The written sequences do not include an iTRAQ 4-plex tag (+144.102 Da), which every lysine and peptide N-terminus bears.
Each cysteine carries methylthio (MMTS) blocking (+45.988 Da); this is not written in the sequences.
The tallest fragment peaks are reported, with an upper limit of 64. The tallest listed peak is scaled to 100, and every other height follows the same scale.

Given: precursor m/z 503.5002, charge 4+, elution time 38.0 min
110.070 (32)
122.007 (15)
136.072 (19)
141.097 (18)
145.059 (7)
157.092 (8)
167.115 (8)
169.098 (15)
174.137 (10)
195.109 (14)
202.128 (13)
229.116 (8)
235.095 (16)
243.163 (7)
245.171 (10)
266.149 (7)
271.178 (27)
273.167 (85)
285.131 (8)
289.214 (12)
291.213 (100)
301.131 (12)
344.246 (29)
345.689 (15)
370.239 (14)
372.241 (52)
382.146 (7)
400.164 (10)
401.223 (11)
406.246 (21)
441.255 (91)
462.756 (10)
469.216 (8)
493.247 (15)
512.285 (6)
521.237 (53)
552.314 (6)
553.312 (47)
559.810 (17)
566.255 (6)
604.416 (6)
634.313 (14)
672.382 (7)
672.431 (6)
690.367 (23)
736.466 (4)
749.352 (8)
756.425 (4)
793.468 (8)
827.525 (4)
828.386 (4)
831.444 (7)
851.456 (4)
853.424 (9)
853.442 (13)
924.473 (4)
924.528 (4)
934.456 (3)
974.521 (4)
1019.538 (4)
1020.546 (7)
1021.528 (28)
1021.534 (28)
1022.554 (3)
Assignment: GAVCLDGSPPAYHFDK
Confidence: secure
Modified residues: only the fixed ones
Molecular formula: C84[13C]6H135N21[15N]2O25S2
Explained intensity: 57%
Source protein: Pectin acetylesterase (COLO4_16728, A0A1R3JFX7)
Location: 41-56
Organism: Corchorus olitorius
Order taken from the database: G7-P9
Annotated peaks:
110.070 (32) = imm. H
122.007 (15) = unassigned
136.072 (19) = unassigned
141.097 (18) = unassigned
145.059 (7) = unassigned
157.092 (8) = unassigned
167.115 (8) = unassigned
169.098 (15) = int. PA
174.137 (10) = a1
195.109 (14) = y2-NH3 2+
202.128 (13) = b1
229.116 (8) = unassigned
235.095 (16) = unassigned
243.163 (7) = unassigned
245.171 (10) = a2
266.149 (7) = int. PPA
271.178 (27) = unassigned
273.167 (85) = b2
285.131 (8) = unassigned
289.214 (12) = unassigned
291.213 (100) = y1
301.131 (12) = int. YH
344.246 (29) = a3
345.689 (15) = y4 2+
370.239 (14) = unassigned
372.241 (52) = b3
382.146 (7) = unassigned
400.164 (10) = int. HFD
401.223 (11) = unassigned
406.246 (21) = y2
441.255 (91) = unassigned
462.756 (10) = unassigned
469.216 (8) = unassigned
493.247 (15) = unassigned
512.285 (6) = unassigned
521.237 (53) = b4
552.314 (6) = unassigned
553.312 (47) = y3
559.810 (17) = unassigned
566.255 (6) = unassigned
604.416 (6) = unassigned
634.313 (14) = b5
672.382 (7) = unassigned
672.431 (6) = unassigned
690.367 (23) = y4
736.466 (4) = unassigned
749.352 (8) = b6
756.425 (4) = unassigned
793.468 (8) = unassigned
827.525 (4) = unassigned
828.386 (4) = unassigned
831.444 (7) = unassigned
851.456 (4) = unassigned
853.424 (9) = y5
853.442 (13) = unassigned
924.473 (4) = y6
924.528 (4) = unassigned
934.456 (3) = unassigned
974.521 (4) = unassigned
1019.538 (4) = unassigned
1020.546 (7) = unassigned
1021.528 (28) = y7
1021.534 (28) = unassigned
1022.554 (3) = unassigned

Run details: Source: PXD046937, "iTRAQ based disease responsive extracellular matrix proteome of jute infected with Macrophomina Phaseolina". Sample origin: Corchorus olitorius. Recorded for this sample: run type: fraction series; material: seedling extracellular matrix; extract: CaCl2-extracted cell wall proteins; itraq mix: uninfected control (114), Macrophomina phaseolina infected 24 h (115), 48 h (116), 96 h (117); fraction: SCX fraction 3. The proteins underwent trypsin digestion. The spectra were recorded on TripleTOF 6600.